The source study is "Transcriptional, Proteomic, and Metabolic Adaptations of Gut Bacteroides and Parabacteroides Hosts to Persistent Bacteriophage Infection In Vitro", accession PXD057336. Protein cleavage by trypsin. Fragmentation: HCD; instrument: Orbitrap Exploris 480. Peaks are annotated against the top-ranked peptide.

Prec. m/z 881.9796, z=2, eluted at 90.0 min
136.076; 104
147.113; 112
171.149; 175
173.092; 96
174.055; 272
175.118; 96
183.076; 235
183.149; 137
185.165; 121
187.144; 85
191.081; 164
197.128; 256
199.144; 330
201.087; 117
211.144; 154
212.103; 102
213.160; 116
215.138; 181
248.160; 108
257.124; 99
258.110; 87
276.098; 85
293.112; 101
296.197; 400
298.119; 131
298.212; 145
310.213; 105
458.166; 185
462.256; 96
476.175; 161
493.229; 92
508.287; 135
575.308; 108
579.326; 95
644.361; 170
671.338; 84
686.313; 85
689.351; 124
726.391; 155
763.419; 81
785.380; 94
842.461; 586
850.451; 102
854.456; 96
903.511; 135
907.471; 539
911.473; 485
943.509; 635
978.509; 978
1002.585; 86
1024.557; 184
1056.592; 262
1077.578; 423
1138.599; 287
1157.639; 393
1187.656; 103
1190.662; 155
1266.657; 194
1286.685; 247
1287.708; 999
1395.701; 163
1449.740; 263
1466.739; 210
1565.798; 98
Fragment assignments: y1 = 147.113, y5 = 575.308, y8 = 842.461, y9 = 943.509, y10 = 1056.592, y11 = 1157.639, y11++ = 579.326, y12 = 1286.685, y13 = 1449.740, b2 = 215.138, b2-H2O = 197.128, b3-H2O = 296.197, b6-H2O = 689.351, a2 = 187.144, internal TVYE = 493.229, immonium Y = 136.076
Match: ITVYETITPAVADLEK (99%)
Mods: none
Cleavages seen: 9 of 15
Neutral mass: 1761.945 Da
Order taken from the database: I1-T2, P9-V11, A12-E15
Likely also present: VVVAEQNLGQFAGYLR/2 at m/z 882.48, with y1 = 175.118, b2 = 199.144, b3 = 298.212, y4 = 508.287, y6 = 726.391, y7 = 854.456, y8 = 911.473, y9 = 1024.557, y10 = 1138.599, y11 = 1266.657, y12 = 1395.701, y13 = 1466.739, y14 = 1565.798